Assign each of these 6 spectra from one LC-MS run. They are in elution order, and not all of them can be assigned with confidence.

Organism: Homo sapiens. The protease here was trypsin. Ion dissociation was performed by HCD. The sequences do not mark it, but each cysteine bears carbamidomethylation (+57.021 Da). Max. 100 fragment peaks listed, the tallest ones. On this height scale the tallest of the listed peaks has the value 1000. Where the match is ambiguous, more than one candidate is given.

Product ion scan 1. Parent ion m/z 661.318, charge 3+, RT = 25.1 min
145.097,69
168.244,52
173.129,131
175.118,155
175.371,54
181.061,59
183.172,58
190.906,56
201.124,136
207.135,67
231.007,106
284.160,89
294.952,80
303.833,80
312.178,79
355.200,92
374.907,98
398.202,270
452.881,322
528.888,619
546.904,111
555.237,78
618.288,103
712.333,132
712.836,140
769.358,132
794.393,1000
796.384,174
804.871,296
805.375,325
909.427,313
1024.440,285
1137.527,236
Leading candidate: LSTAANTGQIDDPQEQHR as its M+1 isotope (very likely, 90%)
Interpreted peaks: 173.129: a2, 175.118: y1, 201.124: b2, 284.160: b3-H2O, 312.178: y2, 355.200: b4-H2O, 712.333: y12^2, 712.836: y12^2 13C, 769.358: y13^2, 794.393: y6, 804.871: y14^2, 805.375: y14^2 13C, 909.427: y7, 1024.440: y8, 1137.527: y9

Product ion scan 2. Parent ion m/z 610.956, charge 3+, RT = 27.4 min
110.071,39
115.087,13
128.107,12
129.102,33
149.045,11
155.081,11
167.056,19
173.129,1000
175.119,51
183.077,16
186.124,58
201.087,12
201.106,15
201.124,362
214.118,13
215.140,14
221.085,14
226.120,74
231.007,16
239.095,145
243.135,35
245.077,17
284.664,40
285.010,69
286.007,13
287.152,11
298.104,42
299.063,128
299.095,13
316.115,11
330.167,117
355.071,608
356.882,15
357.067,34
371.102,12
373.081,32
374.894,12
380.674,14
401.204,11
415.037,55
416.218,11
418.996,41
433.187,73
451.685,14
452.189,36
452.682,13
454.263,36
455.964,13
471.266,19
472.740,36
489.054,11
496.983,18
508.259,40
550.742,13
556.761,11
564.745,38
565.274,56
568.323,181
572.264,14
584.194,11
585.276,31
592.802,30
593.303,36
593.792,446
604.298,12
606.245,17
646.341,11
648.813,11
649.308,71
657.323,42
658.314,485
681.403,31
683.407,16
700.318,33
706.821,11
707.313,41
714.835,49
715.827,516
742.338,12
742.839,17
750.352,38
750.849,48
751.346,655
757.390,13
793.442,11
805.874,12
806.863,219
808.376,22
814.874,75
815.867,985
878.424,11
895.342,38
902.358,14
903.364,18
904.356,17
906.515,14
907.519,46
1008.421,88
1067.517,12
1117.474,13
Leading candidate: SLEADEGNAN[+0.9840]IQRPCR (toss-up, 50%); SLEADEGNANIQ[+0.9840]RPCR (toss-up, 50%)
Same sequence; the site is what is uncertain.
Interpreted peaks (first sequence): 173.129: a2, 175.119: y1, 183.077: int(EA-H2O), 201.087: int(EA), 201.124: b2, 215.140: int(LE-CO), 243.135: int(LE), 245.077: int(DE), 298.104: int(EAD-H2O), 316.115: int(EAD), 330.167: b3, 401.204: b4, 472.740: y7^2, 508.259: y8^2, 585.276: y10-NH3^2, 593.792: y10^2, 649.308: y11-H2O^2, 658.314: y11^2, 706.821: y12-H2O^2, 707.313: y12-NH3^2, 715.827: y12^2, 742.338: y13-H2O^2, 742.839: y13-NH3^2, 751.346: y13^2, 806.863: y14-H2O^2, 815.867: y14^2

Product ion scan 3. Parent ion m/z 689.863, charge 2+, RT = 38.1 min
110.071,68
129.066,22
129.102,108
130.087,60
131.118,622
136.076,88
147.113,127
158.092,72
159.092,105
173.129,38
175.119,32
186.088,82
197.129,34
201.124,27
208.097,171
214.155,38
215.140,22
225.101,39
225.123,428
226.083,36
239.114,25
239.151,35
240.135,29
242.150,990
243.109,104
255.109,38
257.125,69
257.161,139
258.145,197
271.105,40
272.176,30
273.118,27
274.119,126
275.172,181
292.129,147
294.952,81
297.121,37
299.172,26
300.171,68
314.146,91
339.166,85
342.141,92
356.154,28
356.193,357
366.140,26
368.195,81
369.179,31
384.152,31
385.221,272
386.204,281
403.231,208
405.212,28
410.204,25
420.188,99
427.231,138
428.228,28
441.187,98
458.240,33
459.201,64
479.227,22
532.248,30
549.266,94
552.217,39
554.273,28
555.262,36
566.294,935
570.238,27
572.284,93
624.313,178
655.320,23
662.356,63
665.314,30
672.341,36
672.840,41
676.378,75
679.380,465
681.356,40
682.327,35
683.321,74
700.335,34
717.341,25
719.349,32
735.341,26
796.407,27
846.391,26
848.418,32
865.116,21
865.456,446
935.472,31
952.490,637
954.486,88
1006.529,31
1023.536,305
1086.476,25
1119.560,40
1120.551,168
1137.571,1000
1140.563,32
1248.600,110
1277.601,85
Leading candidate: LQNASWIYQQK (near certain, 99%)
Interpreted peaks: 129.102: y1-H2O, 130.087: y1-NH3, 136.076: immonium Y, 147.113: y1, 158.092: int(NA-CO), 159.092: immonium W, 186.088: int(NA), 214.155: a2, 225.123: b2-NH3, 242.150: b2, 243.109: int(QN), 255.109: int(NAS-H2O), 257.125: int(QQ), 257.161: y2-H2O, 258.145: y2-NH3, 272.176: int(WI-CO), 273.118: int(NAS), 274.119: int(SW), 275.172: y2, 292.129: int(YQ), 300.171: int(WI), 314.146: int(QNA), 339.166: b3-NH3, 356.193: b3, 385.221: y3-H2O, 386.204: y3-NH3, 403.231: y3, 405.212: int(IYQ), 410.204: b4-NH3, 420.188: int(YQQ), 427.231: b4, 458.240: int(ASWI), 459.201: int(NASW), 549.266: y4-NH3, 566.294: y4, 624.313: y10-H2O^2, 662.356: y5-NH3, 679.380: y5, 682.327: b6-H2O, 683.321: b6-NH3, 796.407: b7-NH3, 865.456: y6, 935.472: y7-NH3, 952.490: y7, 1023.536: y8, 1119.560: y9-H2O, 1120.551: y9-NH3, 1137.571: y9, 1248.600: y10-NH3

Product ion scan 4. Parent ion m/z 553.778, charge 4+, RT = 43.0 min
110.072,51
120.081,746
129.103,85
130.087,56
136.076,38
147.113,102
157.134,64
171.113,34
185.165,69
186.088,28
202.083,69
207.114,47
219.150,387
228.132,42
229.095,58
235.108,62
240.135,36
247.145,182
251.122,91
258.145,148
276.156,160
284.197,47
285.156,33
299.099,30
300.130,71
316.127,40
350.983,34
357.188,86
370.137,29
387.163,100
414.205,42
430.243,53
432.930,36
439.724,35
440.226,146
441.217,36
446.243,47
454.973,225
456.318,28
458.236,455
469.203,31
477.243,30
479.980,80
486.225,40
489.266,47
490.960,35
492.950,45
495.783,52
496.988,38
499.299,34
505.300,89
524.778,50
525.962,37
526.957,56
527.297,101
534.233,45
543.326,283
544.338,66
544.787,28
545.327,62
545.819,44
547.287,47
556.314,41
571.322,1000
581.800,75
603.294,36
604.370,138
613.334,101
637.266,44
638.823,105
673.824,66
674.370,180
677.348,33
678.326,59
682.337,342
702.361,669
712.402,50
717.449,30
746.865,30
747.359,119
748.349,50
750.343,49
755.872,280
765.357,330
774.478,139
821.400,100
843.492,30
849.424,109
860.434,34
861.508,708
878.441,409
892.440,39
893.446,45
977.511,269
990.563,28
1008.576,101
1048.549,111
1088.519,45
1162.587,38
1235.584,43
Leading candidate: RAETLMFSNNAVISMRDEK (near certain, 99%)
Interpreted peaks: 120.081: immonium F, 129.103: y1-H2O, 130.087: y1-NH3, 147.113: y1, 171.113: int(AV), 186.088: int(NA), 202.083: int(SN), 207.114: int(FS-CO), 229.095: int(NN), 235.108: int(FS), 258.145: y2-H2O, 276.156: y2, 284.197: int(AVI), 285.156: int(NAV), 300.130: int(NNA), 316.127: int(SNN), 357.188: b3, 387.163: int(SNNA), 430.243: a4, 439.724: y7^2, 440.226: b4-H2O, 458.236: b4, 524.778: y9^2, 543.326: a5, 547.287: y4, 571.322: b5, 581.800: y10^2, 638.823: y11^2, 673.824: y12-NH3^2, 674.370: a6, 678.326: y5, 682.337: y12^2, 702.361: b6, 746.865: y13-H2O^2, 755.872: y13^2, 765.357: y6, 821.400: y14^2, 849.424: b7, 860.434: y7-H2O, 878.441: y7, 977.511: y8, 1048.549: y9, 1162.587: y10, 1235.584: b11

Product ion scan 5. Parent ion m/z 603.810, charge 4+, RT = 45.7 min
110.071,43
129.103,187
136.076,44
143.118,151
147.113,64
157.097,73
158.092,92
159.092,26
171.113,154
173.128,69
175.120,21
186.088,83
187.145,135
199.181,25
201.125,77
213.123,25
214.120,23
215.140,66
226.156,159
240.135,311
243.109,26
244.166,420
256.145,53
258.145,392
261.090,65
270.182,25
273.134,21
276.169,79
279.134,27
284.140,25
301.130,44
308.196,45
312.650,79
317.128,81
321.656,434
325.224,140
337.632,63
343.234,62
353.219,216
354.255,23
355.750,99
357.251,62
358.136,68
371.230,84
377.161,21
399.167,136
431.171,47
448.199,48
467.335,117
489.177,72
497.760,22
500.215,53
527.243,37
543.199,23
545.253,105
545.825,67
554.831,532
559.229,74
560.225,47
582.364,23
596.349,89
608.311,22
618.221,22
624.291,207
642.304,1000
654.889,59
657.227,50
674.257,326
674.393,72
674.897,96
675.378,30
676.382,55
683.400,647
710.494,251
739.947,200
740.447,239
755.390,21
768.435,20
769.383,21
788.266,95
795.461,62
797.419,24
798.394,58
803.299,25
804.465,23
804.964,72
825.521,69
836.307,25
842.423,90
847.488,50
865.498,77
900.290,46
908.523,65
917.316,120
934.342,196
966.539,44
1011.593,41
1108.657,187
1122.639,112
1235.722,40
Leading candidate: NAMNQDMEIGVTPWDPKKIPK (near certain, 99%)
Interpreted peaks: 129.103: y1-H2O, 147.113: y1, 158.092: a2, 159.092: immonium W, 186.088: b2, 226.156: y2-H2O, 240.135: int(GVT-H2O), 244.166: y2, 258.145: int(GVT), 270.182: int(IGV), 317.128: b3, 355.750: y6^2, 357.251: y3, 358.136: int(NQD), 371.230: int(IGVT), 399.167: int(PWD), 431.171: b4, 467.335: y4-H2O, 489.177: int(MNQD), 500.215: int(TPWD), 545.825: y9-H2O^2, 554.831: y9^2, 559.229: b5, 596.349: y10-H2O^2, 654.889: y11^2, 657.227: b6-NH3, 674.257: b6, 674.393: y12-H2O^2, 674.897: y12-H2O^2 13C, 683.400: y12^2, 710.494: y6, 739.947: y13^2, 740.447: y13^2 13C, 788.266: b7-NH3, 795.461: y14-H2O^2, 804.465: y14^2, 825.521: y7, 917.316: b8-NH3, 934.342: b8, 1011.593: y8, 1108.657: y9

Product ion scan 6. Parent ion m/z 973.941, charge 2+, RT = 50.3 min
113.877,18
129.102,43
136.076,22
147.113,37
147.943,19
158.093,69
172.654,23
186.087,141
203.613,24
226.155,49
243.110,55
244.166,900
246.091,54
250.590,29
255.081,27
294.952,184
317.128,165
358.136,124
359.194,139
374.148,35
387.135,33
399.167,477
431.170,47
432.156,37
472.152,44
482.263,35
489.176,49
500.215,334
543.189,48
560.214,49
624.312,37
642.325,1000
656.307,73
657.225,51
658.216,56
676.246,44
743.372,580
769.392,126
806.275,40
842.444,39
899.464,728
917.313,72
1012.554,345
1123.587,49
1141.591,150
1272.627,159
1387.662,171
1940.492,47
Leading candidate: NAMN[+0.9840]QDMEIGVTPWDPK (toss-up, 55%); NAMNQ[+0.9840]DMEIGVTPWDPK (toss-up, 45%)
Same sequence; the site is what is uncertain.
Interpreted peaks (first sequence): 129.102: y1-H2O, 147.113: y1, 158.093: a2, 186.087: b2, 226.155: y2-H2O, 244.166: y2, 317.128: b3, 359.194: y3, 399.167: int(PWD), 432.156: b4, 500.215: int(TPWD), 543.189: b5-NH3, 560.214: b5, 624.312: y5-H2O, 642.325: y5, 657.225: b6-H2O, 658.216: b6-NH3, 743.372: y6, 806.275: b7, 842.444: y7, 899.464: y8, 917.313: b8-H2O, 1012.554: y9, 1123.587: y10-H2O, 1141.591: y10, 1272.627: y11, 1387.662: y12